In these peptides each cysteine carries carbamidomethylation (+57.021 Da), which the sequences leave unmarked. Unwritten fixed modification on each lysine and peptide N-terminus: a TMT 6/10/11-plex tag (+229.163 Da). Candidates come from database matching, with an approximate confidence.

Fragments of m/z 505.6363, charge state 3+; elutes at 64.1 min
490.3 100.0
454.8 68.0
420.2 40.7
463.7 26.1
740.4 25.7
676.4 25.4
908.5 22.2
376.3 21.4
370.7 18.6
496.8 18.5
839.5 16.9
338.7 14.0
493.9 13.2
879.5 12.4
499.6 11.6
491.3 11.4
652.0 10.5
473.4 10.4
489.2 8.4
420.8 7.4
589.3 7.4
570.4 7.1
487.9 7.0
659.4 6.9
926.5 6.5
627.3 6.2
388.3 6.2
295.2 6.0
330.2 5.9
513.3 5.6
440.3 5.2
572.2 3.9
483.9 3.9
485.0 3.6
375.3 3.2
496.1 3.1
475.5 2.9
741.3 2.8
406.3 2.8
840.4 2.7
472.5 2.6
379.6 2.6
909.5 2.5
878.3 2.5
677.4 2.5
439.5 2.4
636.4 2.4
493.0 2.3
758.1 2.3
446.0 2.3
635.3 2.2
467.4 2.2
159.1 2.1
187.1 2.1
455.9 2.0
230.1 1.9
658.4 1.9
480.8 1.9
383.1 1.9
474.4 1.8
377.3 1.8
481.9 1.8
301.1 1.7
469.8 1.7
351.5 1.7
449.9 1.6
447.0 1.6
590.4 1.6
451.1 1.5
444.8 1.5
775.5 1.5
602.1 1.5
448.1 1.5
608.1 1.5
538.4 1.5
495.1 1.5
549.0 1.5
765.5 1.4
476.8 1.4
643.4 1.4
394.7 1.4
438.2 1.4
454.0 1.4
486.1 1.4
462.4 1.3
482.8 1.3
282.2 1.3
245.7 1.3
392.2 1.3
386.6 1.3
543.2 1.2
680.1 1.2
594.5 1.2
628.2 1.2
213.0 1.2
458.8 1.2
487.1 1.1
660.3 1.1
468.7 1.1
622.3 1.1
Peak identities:
295.2 y3^2
338.7 y4^2
370.7 b5^2
376.3 y1
377.3 y1 M+1
388.3 y5^2
420.2 b6^2
454.8 b7-H2O^2
463.7 b7^2
490.3 y2
491.3 y2 M+1
513.3 b8^2
570.4 b9^2
589.3 y3
590.4 y3 M+1
627.3 b4
628.2 b4 M+1
659.4 y4-NH3
660.3 y4-NH3 M+1
676.4 y4
677.4 y4 M+1
740.4 b5
741.3 b5 M+1
839.5 b6
840.4 b6 M+1
908.5 b7-H2O
926.5 b7
Putative peptide: PGDQLVSVNK
ID confidence: 99%
Modifications: only the fixed ones; Precursor mass error: +0.1 ppm; Cleavages seen: 6 of 9; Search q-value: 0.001; Protein: Syntaxin-binding protein 4 (STXBP4, Q6ZWJ1); Protein's organism: Homo sapiens

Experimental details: The sample originates from Homo sapiens. Recorded for this sample: run type: fraction series; strain: Jurkat; material: cells; health: T-cell acute lymphoblastic leukemia cell line; time: 4 hours; tmt channels: vehicle (DMSO) x3, ALV1 1 µM, ALV2 1 µM; fraction: 1. Enzyme: trypsin. Instrument used: Orbitrap Fusion Lumos. Fragmentation used: CID. Fragment tolerance: 0.5 m/z.